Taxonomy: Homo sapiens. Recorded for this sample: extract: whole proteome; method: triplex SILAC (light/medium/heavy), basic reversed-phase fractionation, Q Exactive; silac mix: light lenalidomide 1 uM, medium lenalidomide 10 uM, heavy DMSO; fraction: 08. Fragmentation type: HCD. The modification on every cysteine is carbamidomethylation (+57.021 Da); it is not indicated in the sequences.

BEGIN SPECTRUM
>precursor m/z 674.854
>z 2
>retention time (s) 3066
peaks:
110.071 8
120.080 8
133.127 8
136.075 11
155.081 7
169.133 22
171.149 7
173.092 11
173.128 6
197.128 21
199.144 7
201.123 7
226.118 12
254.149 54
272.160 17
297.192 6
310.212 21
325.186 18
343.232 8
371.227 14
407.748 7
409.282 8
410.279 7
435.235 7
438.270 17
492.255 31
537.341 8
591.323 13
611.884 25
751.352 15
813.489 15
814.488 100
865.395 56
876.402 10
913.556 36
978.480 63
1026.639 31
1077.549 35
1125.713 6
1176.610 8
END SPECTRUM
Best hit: ATVVLNCVGPYR
Confidence in the match: 99%
Modified residues: only the fixed ones
Elemental formula: C59H97N17O17S
Monoisotopic mass: 1347.6969 Da
Protein: Saccharopine dehydrogenase-like oxidoreductase (SCCPDH, Q8NBX0)
Taxon: Homo sapiens
Measured neutral mass: 1347.693 Da
What each peak is: 978.480 is y8, 865.395 is y7, 254.149 is b3-H2O, 1077.549 is y9, 492.255 is y4, 272.160 is b3, 751.352 is y6, 371.227 is b4, 591.323 is y5, 136.075 is immonium Y, 173.092 is b2, 1176.610 is y10, 343.232 is a4, 155.081 is b2-H2O, 199.144 is internal VV, 435.235 is y3, 171.149 is internal VV-CO, 201.123 is internal TV, 173.128 is internal TV-CO